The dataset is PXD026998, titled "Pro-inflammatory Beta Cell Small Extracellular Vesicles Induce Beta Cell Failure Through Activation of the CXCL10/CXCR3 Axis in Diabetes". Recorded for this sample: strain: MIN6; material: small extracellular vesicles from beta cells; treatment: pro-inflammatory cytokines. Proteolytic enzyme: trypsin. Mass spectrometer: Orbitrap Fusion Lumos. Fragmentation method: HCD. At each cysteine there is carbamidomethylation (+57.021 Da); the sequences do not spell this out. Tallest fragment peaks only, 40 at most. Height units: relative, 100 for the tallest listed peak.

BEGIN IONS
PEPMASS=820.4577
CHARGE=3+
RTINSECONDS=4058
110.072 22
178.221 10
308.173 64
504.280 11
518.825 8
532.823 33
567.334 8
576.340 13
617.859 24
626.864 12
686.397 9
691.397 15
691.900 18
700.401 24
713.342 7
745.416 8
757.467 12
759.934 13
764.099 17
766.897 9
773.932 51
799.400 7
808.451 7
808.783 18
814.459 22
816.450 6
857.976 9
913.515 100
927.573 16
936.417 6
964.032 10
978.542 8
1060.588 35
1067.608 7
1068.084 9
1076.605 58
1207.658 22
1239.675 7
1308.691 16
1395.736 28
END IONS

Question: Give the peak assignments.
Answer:
- y5, 504.280
- y7 +LQ, 745.416
- y8 +A, 816.450
- y9 +P, 913.515
- y10 +F, 1060.588
- y11 +F, 1207.658
- y12 +T, 1308.691
- y13 +S, 1395.736
- y14++ +H, 766.897
- y18++, 964.032
- y20++ +PK, 1076.605
- b3 +IGH, 308.173
- b9, 927.573
- b10++ +H, 532.823
- b11++ +S, 576.340
- b12++ +T, 626.864
- b13++ +F, 700.401
- b14++ +F, 773.932
- b16++ +PA, 857.976
- b18++ +LQ, 978.542
- y20-H2O++, 1067.608
- y20-NH3++, 1068.084
- b11-H2O++, 567.334
- b12-H2O++, 617.859
- b13-H2O++, 691.397
- precursor-H2O+++, 814.459
- imm. H, 110.072
- b13-H2O++ iso1, 691.900

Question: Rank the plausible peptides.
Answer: IGHPKPALLHSTFFPALQGAQTK (prob. 99%)